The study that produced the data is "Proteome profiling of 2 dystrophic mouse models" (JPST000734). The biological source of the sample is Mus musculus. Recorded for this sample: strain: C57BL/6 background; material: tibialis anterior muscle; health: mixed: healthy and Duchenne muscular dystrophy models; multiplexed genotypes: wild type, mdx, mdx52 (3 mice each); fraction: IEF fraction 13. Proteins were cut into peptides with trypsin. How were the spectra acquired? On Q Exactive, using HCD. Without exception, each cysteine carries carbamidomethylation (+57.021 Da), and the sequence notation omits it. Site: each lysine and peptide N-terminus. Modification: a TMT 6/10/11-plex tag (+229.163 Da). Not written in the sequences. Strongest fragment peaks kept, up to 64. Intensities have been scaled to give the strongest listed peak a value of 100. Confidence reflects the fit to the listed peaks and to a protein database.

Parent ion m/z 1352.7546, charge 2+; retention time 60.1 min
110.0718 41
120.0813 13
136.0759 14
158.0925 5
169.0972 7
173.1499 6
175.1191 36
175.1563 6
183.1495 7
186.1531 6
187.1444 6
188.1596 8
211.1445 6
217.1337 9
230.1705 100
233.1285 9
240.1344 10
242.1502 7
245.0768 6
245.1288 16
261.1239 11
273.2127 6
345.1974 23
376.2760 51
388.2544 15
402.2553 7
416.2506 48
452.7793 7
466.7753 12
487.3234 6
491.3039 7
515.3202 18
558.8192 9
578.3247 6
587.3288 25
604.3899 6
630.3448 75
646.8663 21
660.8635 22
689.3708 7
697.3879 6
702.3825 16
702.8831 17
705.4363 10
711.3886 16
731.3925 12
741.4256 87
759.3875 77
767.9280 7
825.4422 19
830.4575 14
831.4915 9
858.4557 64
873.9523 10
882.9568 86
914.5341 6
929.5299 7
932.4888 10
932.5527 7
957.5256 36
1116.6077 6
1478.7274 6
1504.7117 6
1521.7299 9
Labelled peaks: 136.0759 = Y immonium | 230.1705 = intact tag | 240.1344 = PAA internal | 376.2760 = y1 | 388.2544 = a1 | 416.2506 = b1 | 487.3234 = a2 | 491.3039 = y2 | 515.3202 = b2 | 604.3899 = y3 | 630.3448 = b3 | 697.3879 = y10-H2O(2+) | 705.4363 = y4 | 731.3925 = a4 | 759.3875 = b4 | 830.4575 = a5 | 858.4557 = b5 | 929.5299 = a6 | 957.5256 = b6
Match: WVDEVVPAAPYVTTLETLDK [high]
PTMs: only the fixed ones | Elemental formula: C120[13C]8H200N24[15N]2O37 | Theoretical neutral mass: 2703.4777 Da | Error: +6.3 ppm | Order not fixed by the main ion series: P7-E16